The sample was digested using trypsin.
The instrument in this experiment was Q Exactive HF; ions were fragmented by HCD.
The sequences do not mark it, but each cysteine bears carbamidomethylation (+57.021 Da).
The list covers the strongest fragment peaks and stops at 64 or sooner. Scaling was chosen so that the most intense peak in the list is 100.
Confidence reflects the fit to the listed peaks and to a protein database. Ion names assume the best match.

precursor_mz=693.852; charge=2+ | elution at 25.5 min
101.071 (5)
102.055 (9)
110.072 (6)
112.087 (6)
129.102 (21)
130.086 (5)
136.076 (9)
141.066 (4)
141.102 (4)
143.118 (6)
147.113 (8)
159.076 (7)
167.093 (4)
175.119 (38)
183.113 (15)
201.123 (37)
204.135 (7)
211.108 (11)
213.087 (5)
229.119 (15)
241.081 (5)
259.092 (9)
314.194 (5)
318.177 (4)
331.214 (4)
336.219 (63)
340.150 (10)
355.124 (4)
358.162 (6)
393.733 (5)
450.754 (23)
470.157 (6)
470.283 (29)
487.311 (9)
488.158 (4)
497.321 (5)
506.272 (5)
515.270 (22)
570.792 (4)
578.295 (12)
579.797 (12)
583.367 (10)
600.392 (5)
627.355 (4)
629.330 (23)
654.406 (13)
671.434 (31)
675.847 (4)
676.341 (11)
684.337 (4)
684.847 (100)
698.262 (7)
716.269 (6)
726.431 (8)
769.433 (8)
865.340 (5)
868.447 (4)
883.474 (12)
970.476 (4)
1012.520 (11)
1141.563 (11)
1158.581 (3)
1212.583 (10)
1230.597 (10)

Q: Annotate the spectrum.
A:
prec-H2O^2 684.847
y6^2 336.219
y1 175.119
a2 201.123
y6 671.434
y4-NH3 470.283
y8^2 450.754
y11^2 629.330
y9^2 515.270
b2 229.119
y6-NH3 654.406
y10^2 579.797
y8-NH3 883.474
y9-NH3 1012.520
y10-NH3 1141.563
b2-H2O 211.108
y5-NH3 583.367
b11 1212.583
b3-H2O 340.150
a1 102.055
EE internal 259.092
y4 487.311
y7-NH3 769.433
b6-H2O 698.262
b6 716.269
immonium R-NH3 112.087
b3 358.162
y2-NH3 314.194
EE-H2O internal 241.081
y5 600.392
y7^2 393.733
y9-H2O^2 506.272
y10-H2O^2 570.792
y10 1158.581

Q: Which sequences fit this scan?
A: EVEENDAIGVRR (99%)

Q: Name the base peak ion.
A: m/z: 684.847 | Ion: prec-H2O^2 | Description: the whole peptide after loss of water